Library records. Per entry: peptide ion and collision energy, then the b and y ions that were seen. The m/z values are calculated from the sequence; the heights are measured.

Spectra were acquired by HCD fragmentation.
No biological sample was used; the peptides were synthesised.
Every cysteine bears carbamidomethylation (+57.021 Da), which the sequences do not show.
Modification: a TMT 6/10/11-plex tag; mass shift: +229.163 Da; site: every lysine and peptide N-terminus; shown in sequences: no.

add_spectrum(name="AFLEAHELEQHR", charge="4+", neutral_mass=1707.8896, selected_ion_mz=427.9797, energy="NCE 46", mz=[156.59,175.12,301.21,312.18,440.24,448.28,449.75,474.74,561.36,569.28,682.36,690.40,761.44,811.41], int=[50,460,1000,150,100,620,20,10,190,70,100,260,140,100], annotation=["y(2)²⁺","y(1)","b(1)","y(2)","y(3)","b(2)","b(6)²⁺","y(7)²⁺","b(3)","y(4)","y(5)","b(4)","b(5)","y(6)"])

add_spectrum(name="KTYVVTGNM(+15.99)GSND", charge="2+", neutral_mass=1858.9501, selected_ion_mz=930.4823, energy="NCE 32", mz=[248.09,335.12,392.14,539.18,575.87,587.43,604.38,653.22,661.40,688.48,710.24,734.92,763.43,806.94,811.29,851.54,863.96,910.36,950.61,1049.68,1150.72,1207.75,1321.79,1468.82], int=[130,50,50,80,360,270,280,60,1000,140,60,400,280,230,90,350,190,40,630,630,300,140,220,20], annotation=["y(2)","y(3)","y(4)","y(5)","b(6)²⁺","b(1)","b(7)²⁺","y(6)","b(8)²⁺","b(2)","y(7)","b(9)²⁺","b(10)²⁺","b(11)²⁺","y(8)","b(3)","b(12)²⁺","y(9)","b(4)","b(5)","b(6)","b(7)","b(8)","b(9)"])

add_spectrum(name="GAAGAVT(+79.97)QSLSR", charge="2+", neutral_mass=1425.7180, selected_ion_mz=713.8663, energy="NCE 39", mz=[175.12,262.15,287.19,358.23,375.24,429.27,462.27,486.29,557.32,590.33,656.39], int=[800,200,410,500,160,440,220,530,1000,350,950], annotation=["y(1)","y(2)","b(1)","b(2)","y(3)","b(3)","y(4)","b(4)","b(5)","y(5)","b(6)"])

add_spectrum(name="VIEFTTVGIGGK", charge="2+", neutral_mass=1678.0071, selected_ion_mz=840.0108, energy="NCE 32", mz=[329.24,376.28,433.30,442.32,490.32,571.37,603.40,660.42,718.43,759.49,819.48,860.54,920.53,961.59,1019.60,1076.62,1108.66,1189.70,1237.70,1246.72,1303.75,1350.78], int=[810,140,180,430,730,630,210,1000,360,340,280,360,320,410,300,330,410,260,380,70,40,530], annotation=["b(1)","y(1)","y(2)","b(2)","y(3)","b(3)","y(4)","y(5)","b(4)","y(6)","b(5)","y(7)","b(6)","y(8)","b(7)","b(8)","y(9)","b(9)","y(10)","b(10)","b(11)","y(11)"])

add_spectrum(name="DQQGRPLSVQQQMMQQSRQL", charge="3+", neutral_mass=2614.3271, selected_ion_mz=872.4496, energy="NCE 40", mz=[132.10,260.16,345.20,407.72,416.26,456.25,473.26,503.29,512.79,556.31,601.31,605.84,631.35,658.34,669.87,733.90,759.41,797.93,814.44,863.45,890.45,928.97,993.00,1021.49,1057.03,1100.54,1136.08,1149.55,1210.67,1277.61,1338.73,1405.67,1591.77,1801.90], int=[60,70,1000,220,120,50,330,170,50,210,330,310,160,240,420,400,150,630,90,250,230,70,70,160,50,50,80,140,50,150,50,110,60,70], annotation=["y(1)","y(2)","b(1)","b(5)²⁺","y(3)","b(6)²⁺","b(2)","y(4)","b(7)²⁺","b(8)²⁺","b(3)","b(9)²⁺","y(5)","b(4)","b(10)²⁺","b(11)²⁺","y(6)","b(12)²⁺","b(5)","b(13)²⁺","y(7)","b(14)²⁺","b(15)²⁺","y(8)","b(16)²⁺","b(17)²⁺","y(19)²⁺","y(9)","b(9)","y(10)","b(10)","y(11)","y(13)","y(15)"])

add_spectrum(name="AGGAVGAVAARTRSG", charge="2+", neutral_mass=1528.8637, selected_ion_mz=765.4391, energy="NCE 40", mz=[301.21,319.17,358.23,415.25,420.22,486.29,555.83,585.36,642.38,684.41,713.41,718.40,812.48,883.52,945.52,954.56,1229.67], int=[700,200,200,400,167,1000,200,433,333,167,667,200,333,300,267,200,200], annotation=["b(1)","y(3)","b(2)","b(3)","y(4)","b(4)","b(11)²⁺","b(5)","b(6)","b(13)²⁺","b(7)","y(7)","b(8)","b(9)","y(10)","b(10)","y(14)"])

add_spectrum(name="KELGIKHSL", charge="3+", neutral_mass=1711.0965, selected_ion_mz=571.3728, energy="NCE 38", mz=[110.07,132.10,219.13,294.22,356.19,358.74,415.28,442.28,443.79,498.82,500.33,563.35,587.43,678.96,713.45,716.47,826.53,829.55,883.56,886.58,996.64,999.66,1125.68], int=[339,68,169,203,611,1000,475,102,475,102,305,153,186,611,644,203,68,119,356,153,169,119,119], annotation=["immonium H","y(1)","y(2)","b(1)²⁺","y(3)","b(2)²⁺","b(3)²⁺","y(6)²⁺","b(4)²⁺","y(7)²⁺","b(5)²⁺","y(8)²⁺","b(1)","b(6)²⁺","y(4)","b(2)","y(5)","b(3)","y(6)","b(4)","y(7)","b(5)","y(8)"])